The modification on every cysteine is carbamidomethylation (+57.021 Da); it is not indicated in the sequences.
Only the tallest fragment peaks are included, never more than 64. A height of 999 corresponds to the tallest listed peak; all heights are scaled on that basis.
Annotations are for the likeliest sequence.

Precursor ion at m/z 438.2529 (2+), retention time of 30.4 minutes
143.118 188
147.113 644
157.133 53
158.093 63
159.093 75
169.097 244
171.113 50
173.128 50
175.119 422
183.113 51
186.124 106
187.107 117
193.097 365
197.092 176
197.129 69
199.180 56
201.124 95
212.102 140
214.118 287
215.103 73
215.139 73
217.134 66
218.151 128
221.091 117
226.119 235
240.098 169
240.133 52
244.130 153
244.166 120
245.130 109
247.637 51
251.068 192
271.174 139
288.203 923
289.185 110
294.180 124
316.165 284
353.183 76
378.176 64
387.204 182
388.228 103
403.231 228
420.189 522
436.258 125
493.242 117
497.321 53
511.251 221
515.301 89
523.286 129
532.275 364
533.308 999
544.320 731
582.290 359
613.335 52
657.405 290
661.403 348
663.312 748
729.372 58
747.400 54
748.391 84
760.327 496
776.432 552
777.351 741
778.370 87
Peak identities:
ion	m/z
y1 +K	147.113
y2 +A	218.151
y3 +A	289.185
y4 +F	436.258
y5 +P	533.308
y6 +K	661.403
y7 +D	776.432
b2 +VD	215.103
y2-NH3	201.124
b2-H2O	197.092
a2	187.107
internal-PFA	316.165
internal-PFAA	387.204
Sequence: VDKPFAAK (0.99)
PTMs: none | Elemental formula: C41H66N10O11 | Monoisotopic mass: 874.4913 Da | Mass error: -0.0 ppm | Backbone bonds with an ion: 7 of 7 | Protein: Four and a half LIM domains protein 2 (FHL2, Q14192) | Residues: 76-83 | Species: Homo sapiens | Order taken from the database: none

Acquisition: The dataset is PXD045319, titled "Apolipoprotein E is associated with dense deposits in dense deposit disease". In terms of species, the sample is from Homo sapiens. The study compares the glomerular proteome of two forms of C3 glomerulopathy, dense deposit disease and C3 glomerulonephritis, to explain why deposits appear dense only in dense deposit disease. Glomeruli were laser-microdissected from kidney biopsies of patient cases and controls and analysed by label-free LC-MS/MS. Sample conditions: material: laser-microdissected glomeruli (FFPE kidney biopsy); clinical group: C3 glomerulonephritis. The protein sample was treated with trypsin for digestion.